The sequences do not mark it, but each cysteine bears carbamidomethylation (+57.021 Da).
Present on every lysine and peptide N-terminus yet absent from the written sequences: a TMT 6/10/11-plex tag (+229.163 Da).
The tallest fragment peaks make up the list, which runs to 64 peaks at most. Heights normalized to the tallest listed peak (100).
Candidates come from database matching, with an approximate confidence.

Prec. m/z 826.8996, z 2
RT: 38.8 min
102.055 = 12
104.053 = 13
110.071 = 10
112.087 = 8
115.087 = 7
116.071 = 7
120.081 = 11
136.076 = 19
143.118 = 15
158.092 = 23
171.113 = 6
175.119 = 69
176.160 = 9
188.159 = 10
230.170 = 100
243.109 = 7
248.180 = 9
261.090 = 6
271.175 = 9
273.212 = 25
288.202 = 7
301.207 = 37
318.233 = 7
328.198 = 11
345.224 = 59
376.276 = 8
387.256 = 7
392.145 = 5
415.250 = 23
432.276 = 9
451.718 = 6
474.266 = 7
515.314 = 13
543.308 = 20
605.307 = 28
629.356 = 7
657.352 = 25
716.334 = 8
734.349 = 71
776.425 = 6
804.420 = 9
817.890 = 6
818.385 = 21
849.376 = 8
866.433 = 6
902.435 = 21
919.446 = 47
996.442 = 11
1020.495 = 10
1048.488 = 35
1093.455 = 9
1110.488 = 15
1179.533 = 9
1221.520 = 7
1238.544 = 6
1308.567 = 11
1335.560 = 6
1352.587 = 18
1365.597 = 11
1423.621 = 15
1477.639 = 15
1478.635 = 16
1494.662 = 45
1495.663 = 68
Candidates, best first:
1. ANQNFDEMEGIR | very strong, 99%
Calculated mass: 1651.7827 Da; Error: +1.2 ppm; Intensity explained: 75%; Bond coverage: 11 of 11; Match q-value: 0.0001; From protein: Kinase D-interacting substrate of 220 kDa (KIDINS220, Q9ULH0); Residues the ladder does not order: none
Assigned peaks:
175.119: y1
288.202: y2
345.224: y3
474.266: y4
605.307: y5
734.349: y6
849.376: y7
996.442: y8
1110.488: y9
1238.544: y10
1352.587: y11
301.207: b1
415.250: b2
543.308: b3
657.352: b4
804.420: b5
919.446: b6
1048.488: b7
1179.533: b8
1308.567: b9
1365.597: b10
158.092: y1-NH3
271.175: y2-NH3
328.198: y3-NH3
716.334: y6-H2O
1093.455: y9-NH3
1221.520: y10-NH3
1335.560: y11-NH3
273.212: a1
387.256: a2
515.314: a3
629.356: a4
776.425: a5
1020.495: a7
817.890: p-H2O(2+)
818.385: p-NH3(2+)
143.118: GI-CO internal
171.113: GI internal
243.109: NQ internal
261.090: EM internal
392.145: FDE internal
102.055: imm E
104.053: imm M
112.087: imm R-NH3
120.081: imm F
230.170: intact tag

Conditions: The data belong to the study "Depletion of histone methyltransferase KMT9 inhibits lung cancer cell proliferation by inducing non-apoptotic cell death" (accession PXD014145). Source species: Homo sapiens. Recorded for this sample: strain: A549; material: cells; time: 3 days after transfection; medium: DMEM with 10% fetal calf serum; mixed conditions: siControl and siKMT9alpha knock-down, 4 replicates each. The protein sample was treated with trypsin for digestion. Run on Q Exactive, fragmented with HCD.